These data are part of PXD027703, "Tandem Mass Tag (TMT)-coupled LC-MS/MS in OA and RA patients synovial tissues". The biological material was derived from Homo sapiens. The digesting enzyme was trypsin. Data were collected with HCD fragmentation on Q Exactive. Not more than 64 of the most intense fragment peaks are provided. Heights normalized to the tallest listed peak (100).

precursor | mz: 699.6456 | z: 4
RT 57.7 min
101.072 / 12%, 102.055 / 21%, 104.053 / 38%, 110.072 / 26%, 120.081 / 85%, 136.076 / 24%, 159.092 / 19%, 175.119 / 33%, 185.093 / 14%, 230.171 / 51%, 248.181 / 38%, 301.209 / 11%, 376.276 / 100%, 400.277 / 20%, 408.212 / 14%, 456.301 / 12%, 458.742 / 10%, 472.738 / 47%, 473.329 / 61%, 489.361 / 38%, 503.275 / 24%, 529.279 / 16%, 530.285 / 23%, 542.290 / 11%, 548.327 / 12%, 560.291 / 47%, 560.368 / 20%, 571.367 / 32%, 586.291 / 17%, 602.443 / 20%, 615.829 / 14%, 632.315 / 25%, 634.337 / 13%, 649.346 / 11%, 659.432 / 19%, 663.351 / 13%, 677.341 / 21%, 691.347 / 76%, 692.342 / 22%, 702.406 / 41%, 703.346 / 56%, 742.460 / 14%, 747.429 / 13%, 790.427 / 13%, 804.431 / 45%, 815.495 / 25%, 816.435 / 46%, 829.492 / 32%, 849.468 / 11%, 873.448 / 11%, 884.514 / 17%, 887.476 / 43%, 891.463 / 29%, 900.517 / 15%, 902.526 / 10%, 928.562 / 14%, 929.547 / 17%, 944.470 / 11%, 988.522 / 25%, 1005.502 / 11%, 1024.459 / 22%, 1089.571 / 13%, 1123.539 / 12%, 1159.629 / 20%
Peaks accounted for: 376.28 (y1 +K(tmt)), 473.33 (y2 +P), 560.37 (y3 +S), 659.43 (y4 +V), 548.33 (y8++), 571.37 (b3 +(tmt)-LID), 702.41 (b4 +M), 815.50 (b5 +L), 902.53 (b6 +S), 1159.63 (b9 +EAG), 456.30 (y2-NH3), 884.51 (b6-H2O), 102.06 (Imm-E), 104.05 (Imm-M), 120.08 (Imm-F), 230.17 (cleaved tag)
Candidates, best first: {"(tmt)-LIDMLSEAGLSVIETTSFVSPK(tmt)": "90%"}
Formula: C120[13C]8H213N25[15N]2O39S; Precursor error: +3.2 ppm; Cleavages seen: 10 of 21; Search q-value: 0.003; Protein: Hydroxymethylglutaryl-CoA lyase, mitochondrial (HMGCL, P35914); Protein positions: 59-80; Species: Homo sapiens; Observed mass: 2794.553 Da
Probably co-isolated: (tmt)-AVC(cam)MLSNTTAIAEAWAR, charge 3, m/z 698.69; its peaks: 175.12 (y1), 400.28 (b2), 503.28 (y4), 632.32 (y5), 691.35 (b4), 804.43 (b5), 816.44 (y7), 887.48 (y8), 891.46 (b6), 988.52 (y9), 1089.57 (y10)